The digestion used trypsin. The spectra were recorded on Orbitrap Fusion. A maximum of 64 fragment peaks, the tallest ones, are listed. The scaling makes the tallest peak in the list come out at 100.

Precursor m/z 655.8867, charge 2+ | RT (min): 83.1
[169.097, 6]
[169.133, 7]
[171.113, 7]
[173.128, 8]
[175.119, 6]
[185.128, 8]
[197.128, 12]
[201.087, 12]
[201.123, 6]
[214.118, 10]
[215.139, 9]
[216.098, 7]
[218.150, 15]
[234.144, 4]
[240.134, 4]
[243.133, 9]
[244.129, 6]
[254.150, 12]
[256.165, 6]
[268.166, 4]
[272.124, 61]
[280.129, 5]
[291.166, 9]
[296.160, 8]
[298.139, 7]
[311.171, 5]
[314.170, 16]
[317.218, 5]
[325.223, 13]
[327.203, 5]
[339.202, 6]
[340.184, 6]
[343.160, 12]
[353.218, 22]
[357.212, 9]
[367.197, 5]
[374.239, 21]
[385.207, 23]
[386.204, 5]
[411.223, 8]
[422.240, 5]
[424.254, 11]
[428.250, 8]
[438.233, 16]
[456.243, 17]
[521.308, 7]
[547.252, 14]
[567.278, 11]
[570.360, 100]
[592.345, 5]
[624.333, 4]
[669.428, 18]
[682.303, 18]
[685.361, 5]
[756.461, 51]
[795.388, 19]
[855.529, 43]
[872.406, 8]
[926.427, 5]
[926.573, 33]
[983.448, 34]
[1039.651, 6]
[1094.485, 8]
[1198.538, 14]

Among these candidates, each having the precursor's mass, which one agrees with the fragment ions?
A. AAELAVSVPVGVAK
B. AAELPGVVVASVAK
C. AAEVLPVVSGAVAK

AAELAVSVPVGVAK (A). Matched b and y fragment ions: 12 for A, 6 for B and 4 for C.

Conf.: confident
Fragment ions: int. VP-CO (169.133) | int. AV (171.113) | int. LA (185.128) | int. VP (197.128) | int. AE (201.087) | y2-NH3 (201.123) | int. EL-CO (215.139) | y2 (218.150) | int. EL (243.133) | a3 (244.129) | int. PVG (254.150) | int. VGV (256.165) | b3 (272.124) | int. AEL-H2O (296.160) | int. AEL (314.170) | y3 (317.218) | int. VGVA (327.203) | int. VPVG (353.218) | y4-NH3 (357.212) | b4-H2O (367.197) | y4 (374.239) | b4 (385.207) | int. PVGVA (424.254) | a5 (428.250) | b5-H2O (438.233) | b5 (456.243) | y6 (570.360) | b7-H2O (624.333) | y7 (669.428) | y8 (756.461) | y9 (855.529) | y10 (926.573) | y11 (1039.651)
Looks chimeric with: ISQGMLDEFGSK/2 at m/z 656.31, with y2 (234.144) | y3 (291.166) | b4 (386.204) | y5 (567.278) | y6 (682.303) | y7 (795.388) | y8 (926.427) | y9 (983.448) | y11 (1198.538)